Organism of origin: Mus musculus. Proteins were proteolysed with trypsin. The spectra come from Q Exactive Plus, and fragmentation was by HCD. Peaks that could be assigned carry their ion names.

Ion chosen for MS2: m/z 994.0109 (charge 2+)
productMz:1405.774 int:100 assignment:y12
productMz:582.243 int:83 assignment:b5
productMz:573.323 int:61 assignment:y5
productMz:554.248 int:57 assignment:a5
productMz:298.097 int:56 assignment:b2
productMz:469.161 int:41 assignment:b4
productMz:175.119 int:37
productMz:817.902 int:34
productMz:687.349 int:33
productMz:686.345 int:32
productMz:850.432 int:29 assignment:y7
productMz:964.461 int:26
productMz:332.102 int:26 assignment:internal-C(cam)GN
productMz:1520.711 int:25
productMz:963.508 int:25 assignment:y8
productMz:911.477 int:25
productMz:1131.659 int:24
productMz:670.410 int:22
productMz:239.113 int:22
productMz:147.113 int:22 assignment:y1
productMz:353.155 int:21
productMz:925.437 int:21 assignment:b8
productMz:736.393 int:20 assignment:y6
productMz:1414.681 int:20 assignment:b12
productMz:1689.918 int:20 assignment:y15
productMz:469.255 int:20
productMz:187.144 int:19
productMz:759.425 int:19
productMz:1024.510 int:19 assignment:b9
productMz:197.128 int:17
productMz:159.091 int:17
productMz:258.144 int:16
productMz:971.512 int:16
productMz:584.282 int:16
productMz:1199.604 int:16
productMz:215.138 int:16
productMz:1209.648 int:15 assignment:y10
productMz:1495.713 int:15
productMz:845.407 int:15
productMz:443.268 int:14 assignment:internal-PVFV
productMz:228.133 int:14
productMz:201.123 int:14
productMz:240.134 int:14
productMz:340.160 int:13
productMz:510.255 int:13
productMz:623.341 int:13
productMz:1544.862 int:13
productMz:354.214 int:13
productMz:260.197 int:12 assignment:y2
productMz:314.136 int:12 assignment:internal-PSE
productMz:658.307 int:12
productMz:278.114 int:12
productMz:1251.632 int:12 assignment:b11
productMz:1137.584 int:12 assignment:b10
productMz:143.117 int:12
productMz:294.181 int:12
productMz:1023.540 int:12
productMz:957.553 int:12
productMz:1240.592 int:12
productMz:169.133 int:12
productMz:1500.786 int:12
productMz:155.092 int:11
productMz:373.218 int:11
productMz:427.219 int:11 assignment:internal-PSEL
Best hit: HC(cam)GNIPVFVINYPSELK
Probability correct: 99%
Formula: C91H139N23O25S
Monoisotopic mass: 1986.0033 Da
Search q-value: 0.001
Residues whose order the peaks leave open: H1-C2, G3-N4, P6-V7, P13-E15